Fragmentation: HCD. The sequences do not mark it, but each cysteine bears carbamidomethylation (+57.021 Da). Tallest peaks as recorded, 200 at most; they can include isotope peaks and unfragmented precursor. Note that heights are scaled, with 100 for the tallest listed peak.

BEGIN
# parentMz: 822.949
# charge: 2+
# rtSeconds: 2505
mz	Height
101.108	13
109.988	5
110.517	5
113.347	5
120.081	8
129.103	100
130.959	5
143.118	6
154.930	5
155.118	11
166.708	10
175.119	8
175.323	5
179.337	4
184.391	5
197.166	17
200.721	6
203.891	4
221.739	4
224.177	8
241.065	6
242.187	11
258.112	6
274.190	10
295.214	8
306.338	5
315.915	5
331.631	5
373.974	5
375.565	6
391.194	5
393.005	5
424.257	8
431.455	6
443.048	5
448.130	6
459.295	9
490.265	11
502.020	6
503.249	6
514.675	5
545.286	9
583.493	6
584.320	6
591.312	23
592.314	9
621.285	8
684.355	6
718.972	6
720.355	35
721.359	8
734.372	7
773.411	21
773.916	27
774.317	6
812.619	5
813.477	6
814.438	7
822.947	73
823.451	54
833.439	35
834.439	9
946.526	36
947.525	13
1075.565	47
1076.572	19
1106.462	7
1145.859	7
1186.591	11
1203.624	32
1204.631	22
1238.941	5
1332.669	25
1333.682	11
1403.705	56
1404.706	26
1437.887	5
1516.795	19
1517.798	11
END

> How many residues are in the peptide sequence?
Its length is 14 residues.

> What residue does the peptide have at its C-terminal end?
V, valine.

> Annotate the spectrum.
274.190 (y2), 490.265 (y4), 591.312 (y5), 720.355 (y6), 833.439 (y7), 946.526 (y8), 1075.565 (y9), 1203.624 (y10), 1332.669 (y11), 1403.705 (y12), 1516.795 (y13), 242.187 (b2), 1186.591 (y10-NH3), 224.177 (b2-H2O), 295.214 (b3-H2O), 424.257 (b4-H2O), 101.108 (a1), 814.438 (precursor-NH3 2+), 822.947 (precursor 2+), 258.112 (internal-EQ), 592.314 (y5 isotope), 721.359 (y6 isotope), 823.451 (precursor 2+ isotope), 834.439 (y7 isotope), 947.525 (y8 isotope), 1076.572 (y9 isotope), 1204.631 (y10 isotope), 1333.682 (y11 isotope), 1404.706 (y12 isotope), 1517.798 (y13 isotope)

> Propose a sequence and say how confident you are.
#1 KLAEQELIETSERV | very high

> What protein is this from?
Myosin-6 (MYH6, P13533), residues 1702 to 1715; number of other genes with the same peptide: 1.

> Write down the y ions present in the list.
y2, y4, y5, y6, y7, y8, y9, y10, y11, y12 and y13.